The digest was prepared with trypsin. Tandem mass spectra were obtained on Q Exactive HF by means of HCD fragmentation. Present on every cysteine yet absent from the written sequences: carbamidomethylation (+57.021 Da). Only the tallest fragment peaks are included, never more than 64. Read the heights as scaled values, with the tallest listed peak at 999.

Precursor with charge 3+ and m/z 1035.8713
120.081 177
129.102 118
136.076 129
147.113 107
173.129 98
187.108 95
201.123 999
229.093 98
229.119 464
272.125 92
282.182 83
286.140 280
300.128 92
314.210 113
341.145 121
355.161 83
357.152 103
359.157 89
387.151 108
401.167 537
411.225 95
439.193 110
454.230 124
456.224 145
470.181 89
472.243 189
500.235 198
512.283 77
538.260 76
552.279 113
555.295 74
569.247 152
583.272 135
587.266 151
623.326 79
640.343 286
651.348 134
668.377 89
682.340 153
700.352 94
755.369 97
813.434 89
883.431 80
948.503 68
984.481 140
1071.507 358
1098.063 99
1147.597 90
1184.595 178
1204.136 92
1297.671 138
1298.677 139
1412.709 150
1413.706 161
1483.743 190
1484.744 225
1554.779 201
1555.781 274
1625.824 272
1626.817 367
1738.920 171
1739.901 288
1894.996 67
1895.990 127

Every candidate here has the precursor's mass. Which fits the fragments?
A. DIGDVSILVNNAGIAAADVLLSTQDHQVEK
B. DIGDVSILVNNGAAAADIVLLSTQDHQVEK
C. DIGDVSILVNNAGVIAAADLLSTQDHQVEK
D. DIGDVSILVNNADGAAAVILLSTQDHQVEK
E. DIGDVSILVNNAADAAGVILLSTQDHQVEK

C - DIGDVSILVNNAGVIAAADLLSTQDHQVEK. Matched b and y fragment ions: 16 for A, 15 for B, 20 for C, 16 for D and 16 for E.

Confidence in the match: 98%
Marked peaks:
a2: 201.123
b4: 401.167
b2: 229.119
y15 13C: 1626.817
y9: 1071.507
y5: 640.343
b3: 286.140
y14 13C: 1555.781
y15: 1625.824
y13 13C: 1484.744
y14: 1554.779
b5: 500.235
y13: 1483.743
a5: 472.243
y10: 1184.595
y12 13C: 1413.706
b7-H2O: 682.340
b6: 587.266
y12: 1412.709
y8: 984.481
y11 13C: 1298.677
y11: 1297.671
y18 13C: 1895.990
y1-H2O: 129.102
internal-SIL: 314.210
y1: 147.113
internal-NNAG: 357.152
internal-NN: 229.093
y6: 755.369
internal-VS: 187.108
b7: 700.352
internal-NNA: 300.128
internal-GDV: 272.125
internal-GDVS: 359.157
b8: 813.434
y7: 883.431
y18: 1894.996